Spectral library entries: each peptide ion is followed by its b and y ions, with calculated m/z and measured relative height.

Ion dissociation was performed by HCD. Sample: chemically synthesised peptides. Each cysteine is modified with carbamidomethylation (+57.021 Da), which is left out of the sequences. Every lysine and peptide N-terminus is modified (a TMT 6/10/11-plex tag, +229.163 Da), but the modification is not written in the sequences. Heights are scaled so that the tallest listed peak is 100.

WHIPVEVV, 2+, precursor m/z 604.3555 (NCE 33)
118.086	4	y1
217.155	9	y2
346.197	2	y3
382.226	20	b4(2+)
416.250	6	b1
431.760	30	b5(2+)
496.282	92	b6(2+)
542.318	13	y5
545.816	13	b7(2+)
553.308	50	b2
666.393	100	b3
763.445	2	b4
862.514	7	b5
991.556	10	b6

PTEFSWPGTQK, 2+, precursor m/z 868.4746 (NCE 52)
327.223	6	b1
376.276	38	y1
428.271	46	b2
504.334	10	y2
557.313	100	b3
605.382	4	y3
662.403	6	y4
704.382	29	b4
759.456	12	y5
791.414	11	b5

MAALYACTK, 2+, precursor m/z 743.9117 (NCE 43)
361.211	65	b1
376.276	31	y1
432.248	78	b2
477.323	22	y2
503.285	100	b3
616.369	57	b4
637.354	25	y3
708.391	24	y4
779.432	25	b5
850.469	11	b6
871.455	17	y5
984.539	6	y6
1010.500	1	b7
1055.576	6	y7
1126.613	4	y8

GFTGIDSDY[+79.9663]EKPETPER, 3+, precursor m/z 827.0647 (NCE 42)
175.119	100	y1
287.192	43	b1
304.162	6	y2
401.214	43	y3
434.260	37	b2
502.262	54	y4
535.308	29	b3
543.311	19	y7(2+)
592.329	58	b4
607.833	3	y8(2+)
631.305	5	y5
705.413	22	b5
728.357	61	y6
729.347	35	y9(2+)
820.440	50	b6
830.377	11	y11(2+)
876.418	7	b11(2+)
907.472	7	b7
989.466	3	b13(2+)
1022.499	32	b8
1085.615	6	y7
1394.571	6	b10

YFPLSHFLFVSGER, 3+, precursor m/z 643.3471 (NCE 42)
175.119	27	y1
304.162	1	y2
361.183	5	y3
393.234	48	b1
448.215	14	y4
487.768	14	b6(2+)
540.302	100	b2
546.285	1	y9(2+)
547.283	18	y5
561.303	6	b7(2+)
617.845	2	b8(2+)
694.352	31	y6
750.439	28	b4
807.436	34	y7
837.471	43	b5
954.504	23	y8
974.530	1	b6
1091.563	2	y9
1178.595	2	y10

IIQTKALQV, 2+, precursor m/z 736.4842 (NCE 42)
246.145	3	y2
343.254	100	b1
456.338	48	b2
521.855	42	b5(2+)
557.373	48	b6(2+)
584.397	37	b3
613.915	26	b7(2+)
677.945	11	b8(2+)
685.445	18	b4
787.524	11	y5
888.572	15	y6
1016.630	9	y7
1042.703	4	b5
1113.740	2	b6
1129.714	10	y8

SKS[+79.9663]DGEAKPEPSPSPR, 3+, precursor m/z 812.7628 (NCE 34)
175.119	14	y1
272.172	19	y2
317.202	6	b1
337.734	3	b2(2+)
359.204	2	y3
456.257	15	y4
478.746	8	b4(2+)
543.289	2	y5
571.778	2	b6(2+)
607.297	3	b7(2+)
612.351	13	y9(2+)
640.341	100	y6
647.869	29	y10(2+)
674.460	7	b2
712.391	2	y11(2+)
740.901	90	y12(2+)
769.384	2	y7
785.926	11	b8(2+)
798.415	13	y13(2+)
841.458	8	b3
866.437	52	y8
898.974	7	b10(2+)
956.485	7	b4
1294.732	2	y10
1480.796	5	y12

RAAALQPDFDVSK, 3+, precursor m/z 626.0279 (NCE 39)
193.639	7	b1(2+)
264.676	14	b3(2+)
300.195	23	b4(2+)
356.737	20	b5(2+)
376.276	47	y1
386.271	15	b1
420.766	41	b6(2+)
457.308	6	b2
463.308	100	y2
469.293	2	b7(2+)
526.806	29	b8(2+)
528.346	15	b3
562.376	50	y3
599.383	48	b4
657.854	7	b10(2+)
677.403	31	y4
712.467	48	b5
824.472	26	y5
840.525	24	b6
939.498	13	y6
1036.551	18	y7
1052.605	14	b8
1314.700	5	b10

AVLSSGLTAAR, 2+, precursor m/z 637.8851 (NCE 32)
175.119	88	y1
246.156	6	y2
301.207	98	b1
317.193	8	y3
400.276	96	b2
418.241	8	y4
513.360	59	b3
531.325	4	y5
588.346	12	y6
600.392	31	b4
675.378	29	y7
687.424	20	b5
744.445	75	b6
762.410	78	y8
857.529	57	b7
875.495	100	y9
958.577	39	b8
974.563	92	y10
1029.614	24	b9
1100.651	39	b10

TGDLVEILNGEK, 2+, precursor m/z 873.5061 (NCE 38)
331.218	15	b1
376.276	38	y1
388.239	6	b2
503.266	100	b3
505.318	7	y2
562.340	25	y3
616.350	30	b4
676.383	23	y4
715.419	23	b5
789.467	21	y5
844.461	45	b6
902.551	12	y6
957.545	18	b7
1031.593	13	y7
1070.630	9	b8
1130.662	6	y8
1184.672	4	b9
1241.694	2	b10
1243.746	10	y9
1358.773	1	y10
1370.736	4	b11
1415.794	4	y11